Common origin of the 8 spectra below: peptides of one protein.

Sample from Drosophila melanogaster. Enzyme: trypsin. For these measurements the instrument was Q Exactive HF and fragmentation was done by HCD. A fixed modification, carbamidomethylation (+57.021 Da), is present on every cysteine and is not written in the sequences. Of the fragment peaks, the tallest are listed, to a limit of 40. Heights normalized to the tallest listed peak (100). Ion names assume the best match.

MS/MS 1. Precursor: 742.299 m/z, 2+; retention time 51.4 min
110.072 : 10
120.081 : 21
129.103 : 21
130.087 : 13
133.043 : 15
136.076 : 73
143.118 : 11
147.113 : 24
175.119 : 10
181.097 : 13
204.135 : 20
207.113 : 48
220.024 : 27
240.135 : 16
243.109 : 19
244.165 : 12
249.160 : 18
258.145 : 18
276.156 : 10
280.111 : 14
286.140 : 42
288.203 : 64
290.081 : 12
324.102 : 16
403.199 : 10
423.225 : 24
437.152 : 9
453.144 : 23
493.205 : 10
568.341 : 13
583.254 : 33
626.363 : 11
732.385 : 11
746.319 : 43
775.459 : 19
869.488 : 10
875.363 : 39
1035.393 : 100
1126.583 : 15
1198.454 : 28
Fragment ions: 147.113 [y1+ +K]; 276.156 [y2+ +E]; 423.225 [y3+ +F]; 583.254 [y4+ +C]; 746.319 [y5+ +Y]; 875.363 [y6+ +E]; 1035.393 [y7+ +C]; 1198.454 [y8+ +Y]; 286.140 [b3+ +GDL]; 129.103 [y1-H2O+]; 130.087 [y1-NH3+]; 258.145 [a3+]; 290.081 [internal CE]; 324.102 [internal YC]; 437.152 [internal CFE]; 453.144 [internal YCE]; 120.081 [Imm-F]; 133.043 [Imm-C(cam)]; 136.076 [Imm-Y]
Sequences that fit: {"GDLYCEYCFEK": "very strong"}

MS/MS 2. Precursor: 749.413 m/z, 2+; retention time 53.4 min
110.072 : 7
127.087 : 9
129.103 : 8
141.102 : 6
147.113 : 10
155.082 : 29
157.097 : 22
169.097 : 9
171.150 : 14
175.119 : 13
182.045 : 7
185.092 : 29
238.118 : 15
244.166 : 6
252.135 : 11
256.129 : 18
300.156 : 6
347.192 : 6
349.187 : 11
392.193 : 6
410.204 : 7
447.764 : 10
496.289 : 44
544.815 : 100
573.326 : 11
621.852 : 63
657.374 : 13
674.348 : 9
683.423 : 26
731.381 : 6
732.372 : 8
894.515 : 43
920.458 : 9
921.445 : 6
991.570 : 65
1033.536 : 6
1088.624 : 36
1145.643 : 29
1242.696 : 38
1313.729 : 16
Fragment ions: 175.119 [y1+ +R]; 683.423 [y6+]; 894.515 [y8+ +PN]; 447.764 [y8++]; 991.570 [y9+ +P]; 496.289 [y9++]; 1088.624 [y10+ +P]; 544.815 [y10++]; 1145.643 [y11+ +G]; 573.326 [y11++]; 1242.696 [y12+ +P]; 621.852 [y12++]; 1313.729 [y13+ +A]; 657.374 [y13++]; 185.092 [b2+ +SP]; 256.129 [b3+ +A]; 410.204 [b5+ +PG]; 238.118 [b3-H2O+]; 392.193 [b5-H2O+]; 157.097 [a2+]; 127.087 [internal PG-CO]; 141.102 [internal PA-CO]; 155.082 [internal PG]; 169.097 [internal PA]; 252.135 [internal PGP]; 349.187 [internal PGPP]
Sequences that fit: {"SPAPGPPPNPLNAIR": "very strong"}

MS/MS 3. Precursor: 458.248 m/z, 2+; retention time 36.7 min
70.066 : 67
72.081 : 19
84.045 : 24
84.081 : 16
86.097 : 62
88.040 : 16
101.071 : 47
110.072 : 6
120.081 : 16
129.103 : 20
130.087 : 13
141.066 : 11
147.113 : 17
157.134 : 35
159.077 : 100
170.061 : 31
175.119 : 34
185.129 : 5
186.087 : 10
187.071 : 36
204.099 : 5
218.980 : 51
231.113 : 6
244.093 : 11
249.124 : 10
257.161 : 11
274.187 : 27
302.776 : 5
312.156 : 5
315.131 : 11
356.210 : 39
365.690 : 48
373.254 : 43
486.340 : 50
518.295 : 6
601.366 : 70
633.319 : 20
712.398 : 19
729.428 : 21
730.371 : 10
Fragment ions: 175.119 [y1+ +R]; 274.187 [y2+ +V]; 373.254 [y3+ +V]; 486.340 [y4+ +I]; 601.366 [y5+ +D]; 729.428 [y6+ +Q]; 187.071 [b2+ +DA]; 315.131 [b3+ +Q]; 257.161 [y2-NH3+]; 712.398 [y6-NH3+]; 356.210 [y6-H2O++]; 88.040 [a1+]; 159.077 [a2+]; 244.093 [internal QD]; 72.081 [Imm-V]; 84.045 [Imm-Q-NH3]; 86.097 [Imm-L/I]; 101.071 [Imm-Q]
Sequences that fit: {"DAQDIVVR": "very strong"}

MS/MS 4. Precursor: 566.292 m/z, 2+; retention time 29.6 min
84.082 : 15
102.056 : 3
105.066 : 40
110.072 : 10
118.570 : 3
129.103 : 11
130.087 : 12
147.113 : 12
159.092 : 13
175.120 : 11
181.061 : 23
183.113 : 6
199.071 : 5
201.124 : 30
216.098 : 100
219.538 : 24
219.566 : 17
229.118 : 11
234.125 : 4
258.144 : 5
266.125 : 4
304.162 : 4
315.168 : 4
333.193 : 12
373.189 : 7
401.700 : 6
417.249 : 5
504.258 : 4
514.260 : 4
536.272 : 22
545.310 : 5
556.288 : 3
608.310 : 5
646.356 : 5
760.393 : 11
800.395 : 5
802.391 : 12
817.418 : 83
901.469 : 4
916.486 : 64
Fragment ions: 175.120 [y1+ +R]; 304.162 [y2+ +E]; 417.249 [y3+ +I]; 545.310 [y4+ +Q]; 646.356 [y5+ +T]; 760.393 [y6+ +N]; 817.418 [y7+ +G]; 916.486 [y8+ +V]; 216.098 [b2+ +SQ]; 315.168 [b3+ +V]; 800.395 [y7-NH3+]; 514.260 [y9-NH3++]; 199.071 [b2-NH3+]; 102.056 [Imm-E]
Sequences that fit: {"SQVGNTQIER": "very strong"}

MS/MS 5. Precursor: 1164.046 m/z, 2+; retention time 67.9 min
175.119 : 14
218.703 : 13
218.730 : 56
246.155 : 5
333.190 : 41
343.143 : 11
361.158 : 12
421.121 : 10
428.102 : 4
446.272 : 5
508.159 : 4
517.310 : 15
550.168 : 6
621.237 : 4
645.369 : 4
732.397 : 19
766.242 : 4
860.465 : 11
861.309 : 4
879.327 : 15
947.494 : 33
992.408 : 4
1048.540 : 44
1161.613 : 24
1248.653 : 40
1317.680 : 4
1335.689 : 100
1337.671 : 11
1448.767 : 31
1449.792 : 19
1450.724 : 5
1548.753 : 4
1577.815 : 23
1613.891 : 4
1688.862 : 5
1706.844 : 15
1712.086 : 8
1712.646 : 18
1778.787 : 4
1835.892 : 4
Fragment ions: 175.119 [y1+ +R]; 246.155 [y2+ +A]; 333.190 [y3+ +S]; 446.272 [y4+ +I]; 517.310 [y5+ +A]; 645.369 [y6+ +Q]; 732.397 [y7+ +S]; 860.465 [y8+ +Q]; 947.494 [y9+ +S]; 1048.540 [y10+ +T]; 1161.613 [y11+ +L]; 1248.653 [y12+ +S]; 1335.689 [y13+ +S]; 1448.767 [y14+ +I]; 1577.815 [y15+ +E]; 1706.844 [y16+ +E]; 1835.892 [y17+ +E]; 361.158 [b3+ +LSC]; 621.237 [b5+ +ME]; 879.327 [b7+ +EE]; 992.408 [b8+ +I]; 1317.680 [y13-H2O+]; 1688.862 [y16-H2O+]; 343.143 [b3-H2O+]; 861.309 [b7-H2O+]; 421.121 [internal CME]; 550.168 [internal CMEE]
Sequences that fit: {"LSCMEEEISSLTSQSQAISAR": "very strong"}

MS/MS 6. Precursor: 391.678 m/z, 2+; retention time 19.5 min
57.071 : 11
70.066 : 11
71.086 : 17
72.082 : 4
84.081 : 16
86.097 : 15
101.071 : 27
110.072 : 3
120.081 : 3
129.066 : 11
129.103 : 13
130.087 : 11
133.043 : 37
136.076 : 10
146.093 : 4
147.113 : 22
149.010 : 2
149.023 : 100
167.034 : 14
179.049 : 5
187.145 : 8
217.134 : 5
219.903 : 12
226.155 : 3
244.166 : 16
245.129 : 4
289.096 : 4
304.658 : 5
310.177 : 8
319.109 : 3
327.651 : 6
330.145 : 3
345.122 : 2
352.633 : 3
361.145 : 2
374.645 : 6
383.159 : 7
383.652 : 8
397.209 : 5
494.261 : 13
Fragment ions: 147.113 [y1+ +K]; 310.177 [y2+ +Y]; 397.209 [y3+ +S]; 494.261 [y4+ +P]; 327.651 [y5++ +C]; 129.066 [b2+ +GA]; 289.096 [b3+ +C]; 129.103 [y1-H2O+]; 130.087 [y1-NH3+]; 101.071 [a2+]; 345.122 [internal CPS]; 70.066 [Imm-P]; 84.081 [Imm-K-NH3]; 133.043 [Imm-C(cam)]; 136.076 [Imm-Y]
Sequences that fit: {"GACPSYK": "very strong"}

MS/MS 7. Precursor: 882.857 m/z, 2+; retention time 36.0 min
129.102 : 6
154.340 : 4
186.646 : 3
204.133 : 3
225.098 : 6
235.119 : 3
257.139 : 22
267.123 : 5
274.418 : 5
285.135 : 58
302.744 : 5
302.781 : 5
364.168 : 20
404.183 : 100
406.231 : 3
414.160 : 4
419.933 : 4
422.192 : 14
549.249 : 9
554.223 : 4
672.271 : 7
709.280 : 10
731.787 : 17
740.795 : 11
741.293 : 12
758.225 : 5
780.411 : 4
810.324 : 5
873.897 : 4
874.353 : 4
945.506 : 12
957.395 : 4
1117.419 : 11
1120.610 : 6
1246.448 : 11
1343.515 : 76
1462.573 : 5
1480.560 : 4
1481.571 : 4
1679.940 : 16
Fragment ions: 204.133 [y2+ +GK]; 364.168 [y3+ +C]; 549.249 [y5+ +GQ]; 709.280 [y6+ +C]; 810.324 [y7+ +T]; 957.395 [y8+ +F]; 1117.419 [y9+ +C]; 1246.448 [y10+ +E]; 1343.515 [y11+ +P]; 672.271 [y11++]; 1480.560 [y12+ +H]; 740.795 [y12++]; 285.135 [b2+ +HF]; 422.192 [b3+ +H]; 129.102 [y1-H2O+]; 1462.573 [y12-H2O+]; 731.787 [y12-H2O++]; 267.123 [b2-H2O+]; 404.183 [b3-H2O+]; 257.139 [a2+]; 874.353 [precursor-NH3++]; 235.119 [internal HP]; 741.293 [y12++ isotope]; 1481.571 [y12+ isotope]
Sequences that fit: {"HFHPECFTCGQCGK": "very strong"}

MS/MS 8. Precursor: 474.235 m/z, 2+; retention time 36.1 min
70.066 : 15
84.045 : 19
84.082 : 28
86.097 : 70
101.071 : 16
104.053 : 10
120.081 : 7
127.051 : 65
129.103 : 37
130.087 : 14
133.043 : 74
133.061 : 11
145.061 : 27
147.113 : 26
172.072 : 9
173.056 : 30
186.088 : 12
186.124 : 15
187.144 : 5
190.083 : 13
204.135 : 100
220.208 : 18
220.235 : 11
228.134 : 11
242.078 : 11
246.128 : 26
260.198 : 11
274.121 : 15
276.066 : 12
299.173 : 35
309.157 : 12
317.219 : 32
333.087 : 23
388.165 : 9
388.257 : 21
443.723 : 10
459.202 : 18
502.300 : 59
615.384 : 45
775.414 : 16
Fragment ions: 147.113 [y1+ +K]; 204.135 [y2+ +G]; 317.219 [y3+ +I]; 388.257 [y4+ +A]; 502.300 [y5+ +N]; 615.384 [y6+ +L]; 775.414 [y7+ +C]; 173.056 [b2+ +GD]; 333.087 [b3+ +C]; 129.103 [y1-H2O+]; 130.087 [y1-NH3+]; 186.124 [y2-H2O+]; 145.061 [a2+]; 186.088 [internal NA]; 228.134 [internal LN]; 246.128 [internal CL-CO]; 274.121 [internal CL]; 276.066 [internal DC]; 299.173 [internal LNA]; 388.165 [internal CLN]; 459.202 [internal CLNA]; 84.082 [Imm-K-NH3]; 86.097 [Imm-L/I]; 133.043 [Imm-C(cam)]
Sequences that fit: {"GDCLNAIGK": "very strong"}

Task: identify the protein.
PDZ and LIM domain protein Zasp (Zasp52, A1ZA47).